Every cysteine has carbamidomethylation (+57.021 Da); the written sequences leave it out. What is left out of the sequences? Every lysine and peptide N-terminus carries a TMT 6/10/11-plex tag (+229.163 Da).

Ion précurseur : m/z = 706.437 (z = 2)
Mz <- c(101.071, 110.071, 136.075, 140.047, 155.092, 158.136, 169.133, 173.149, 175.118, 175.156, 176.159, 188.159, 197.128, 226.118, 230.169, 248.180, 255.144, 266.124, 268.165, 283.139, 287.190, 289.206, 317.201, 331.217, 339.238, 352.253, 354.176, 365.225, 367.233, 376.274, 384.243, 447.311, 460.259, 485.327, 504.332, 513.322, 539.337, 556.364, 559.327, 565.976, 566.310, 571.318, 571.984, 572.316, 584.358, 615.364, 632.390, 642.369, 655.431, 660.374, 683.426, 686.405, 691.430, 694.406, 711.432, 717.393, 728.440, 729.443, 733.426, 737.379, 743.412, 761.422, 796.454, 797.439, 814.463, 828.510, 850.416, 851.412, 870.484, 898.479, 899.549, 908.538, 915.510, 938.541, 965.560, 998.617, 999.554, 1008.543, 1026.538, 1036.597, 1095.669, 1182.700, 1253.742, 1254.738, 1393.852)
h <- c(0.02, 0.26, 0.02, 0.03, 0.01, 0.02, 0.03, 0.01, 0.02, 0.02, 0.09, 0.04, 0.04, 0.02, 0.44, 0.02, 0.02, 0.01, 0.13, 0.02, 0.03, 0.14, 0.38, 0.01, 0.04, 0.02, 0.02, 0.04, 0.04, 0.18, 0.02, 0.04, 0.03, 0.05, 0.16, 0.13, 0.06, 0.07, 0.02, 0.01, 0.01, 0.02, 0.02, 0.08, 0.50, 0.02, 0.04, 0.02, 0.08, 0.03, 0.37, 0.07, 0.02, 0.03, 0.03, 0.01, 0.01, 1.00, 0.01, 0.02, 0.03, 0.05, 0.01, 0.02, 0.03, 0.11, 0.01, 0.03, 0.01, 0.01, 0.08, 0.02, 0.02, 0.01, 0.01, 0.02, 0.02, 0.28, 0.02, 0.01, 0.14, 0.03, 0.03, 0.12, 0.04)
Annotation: {"y1": 376.274, "y2": 447.311, "y3": 504.332, "y4": 632.390, "y5": 729.443, "y5++": 365.225, "y6": 828.510, "y7": 899.549, "y8": 998.617, "y9": 1095.669, "b1": 317.201, "b3": 513.322, "b4": 584.358, "b5": 683.426, "b7": 908.538, "b8": 965.560, "b9": 1036.597, "y4-NH3": 615.364, "a1": 289.206, "a3": 485.327, "a4": 556.364, "a5": 655.431, "internal PV-CO": 169.133, "internal PV": 197.128, "internal PQ": 226.118, "internal PVA": 268.165, "internal PQG": 283.139, "internal PQGA": 354.176, "internal PVAV": 367.233, "Q immonium": 101.071, "cleaved tag": 230.169}
Match: SPVAVPQGAK, probability 0.99
Modifications: only the fixed ones | Molecular formula: C58[13C]8H112N14[15N]2O17 | Calculated monoisotopic mass: 1410.8600 Da | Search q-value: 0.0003 | Neutral mass: 1410.859 Da

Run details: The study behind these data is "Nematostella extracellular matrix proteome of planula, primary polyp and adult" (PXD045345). The biological source of the sample is Nematostella vectensis. Enzyme: trypsin. Which instrument? Q Exactive.